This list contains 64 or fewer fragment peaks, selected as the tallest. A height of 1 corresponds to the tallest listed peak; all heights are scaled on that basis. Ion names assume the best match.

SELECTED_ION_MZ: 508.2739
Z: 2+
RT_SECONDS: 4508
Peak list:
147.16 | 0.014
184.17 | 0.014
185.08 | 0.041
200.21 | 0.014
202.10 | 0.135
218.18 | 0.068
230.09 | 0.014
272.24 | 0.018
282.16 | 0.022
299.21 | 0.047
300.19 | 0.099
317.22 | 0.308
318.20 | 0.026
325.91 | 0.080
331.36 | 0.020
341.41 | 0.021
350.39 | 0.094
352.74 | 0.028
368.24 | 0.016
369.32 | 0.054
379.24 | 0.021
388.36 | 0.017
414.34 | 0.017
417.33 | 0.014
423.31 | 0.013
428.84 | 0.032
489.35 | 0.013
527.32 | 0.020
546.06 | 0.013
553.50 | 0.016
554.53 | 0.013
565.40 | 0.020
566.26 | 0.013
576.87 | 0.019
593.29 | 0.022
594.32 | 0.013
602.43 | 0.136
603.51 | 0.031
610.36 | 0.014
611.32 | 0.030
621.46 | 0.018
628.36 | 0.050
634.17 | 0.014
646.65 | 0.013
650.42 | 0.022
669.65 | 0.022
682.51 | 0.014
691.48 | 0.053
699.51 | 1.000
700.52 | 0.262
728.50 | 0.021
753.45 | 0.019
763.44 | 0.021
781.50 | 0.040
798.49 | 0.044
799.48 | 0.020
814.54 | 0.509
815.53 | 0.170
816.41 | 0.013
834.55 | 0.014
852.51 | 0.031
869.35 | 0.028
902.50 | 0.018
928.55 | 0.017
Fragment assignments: 218.18: y2 +AK | 602.43: y6 | 699.51: y7 +P | 350.39: y7 2+ | 814.54: y8 +D | 202.10: b2 +SN | 317.22: b3 +D | 527.32: b5 +PL | 628.36: b6 +T | 798.49: b8 +GL | 869.35: b9 +A | 185.08: b2-NH3 | 299.21: b3-H2O | 300.19: b3-NH3 | 611.32: b6-NH3 | 781.50: b8-NH3 | 852.51: b9-NH3 | 603.51: y6 13C | 700.52: y7 13C | 799.48: b8 13C | 815.53: y8 13C
Possible sequences:
* SNDPLTGLAK: confident, 99%
Mods: none | Calculated monoisotopic mass: 1014.5346 Da | Intensity explained: 78% | Protein: D-arabinose 5-phosphate isomerase (B9G79_14465, A0A1Z3NB16) | Residues: 258-267 | Species: Bdellovibrio bacteriovorus | Measured neutral mass: 1014.533 Da | Order not shown by the fragments: S1-N2, G7-L8

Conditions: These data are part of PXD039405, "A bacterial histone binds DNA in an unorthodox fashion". Conditions of this sample: organism: Bdellovibrio bacteriovorus; material: cells; extract: sucrose gradient top fraction (soluble cytosolic proteins); method: LTQ Orbitrap Velos, CID, 120 min stepped gradient. The protein sample was treated with trypsin for digestion. Fragmentation was carried out by CID. Low-resolution MS/MS; allow 0.5 m/z on fragment masses.